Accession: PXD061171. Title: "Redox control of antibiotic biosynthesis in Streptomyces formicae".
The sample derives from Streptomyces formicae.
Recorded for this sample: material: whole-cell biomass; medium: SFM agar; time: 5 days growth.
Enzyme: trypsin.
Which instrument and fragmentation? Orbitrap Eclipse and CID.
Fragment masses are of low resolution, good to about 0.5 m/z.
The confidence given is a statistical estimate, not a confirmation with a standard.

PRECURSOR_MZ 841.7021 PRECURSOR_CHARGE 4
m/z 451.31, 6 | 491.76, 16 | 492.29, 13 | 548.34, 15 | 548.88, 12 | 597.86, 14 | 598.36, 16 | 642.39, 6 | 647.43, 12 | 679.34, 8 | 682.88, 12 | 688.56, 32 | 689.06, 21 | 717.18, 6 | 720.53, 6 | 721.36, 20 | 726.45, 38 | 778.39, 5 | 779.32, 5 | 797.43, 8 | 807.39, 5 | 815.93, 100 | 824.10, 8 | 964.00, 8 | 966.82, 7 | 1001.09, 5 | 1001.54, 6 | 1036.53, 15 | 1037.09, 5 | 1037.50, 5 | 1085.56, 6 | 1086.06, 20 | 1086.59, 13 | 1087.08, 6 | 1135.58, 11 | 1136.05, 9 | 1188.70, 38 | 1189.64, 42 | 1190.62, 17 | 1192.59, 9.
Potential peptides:
1. (tmtpro)-AEHGPADLVVANNVYAHIPDVVGFTQGLR (90%)
Molecular formula: C145[13C]7H236N40[15N]2O44 | Calculated monoisotopic mass: 3362.7696 Da | Matched intensity: 41% | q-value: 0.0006 | Source protein: Methyltransferase, putative (KY5_0156c, A0A291Q106) | Order not shown by the fragments: A1-H3, G4-D7, N12-H17, P19-G23, F24-R29
Identified fragments: 726.45: b18^3+; 1188.70: y11; 688.56: b17^3+; 721.36: y6; 1086.06: y20^2+; 491.76: b7^2+; 548.34: b8^2+; 1036.53: y19^2+; 597.86: b9^2+; 647.43: b10^2+; 682.88: b11^2+; 1135.58: y21^2+; 642.39: b3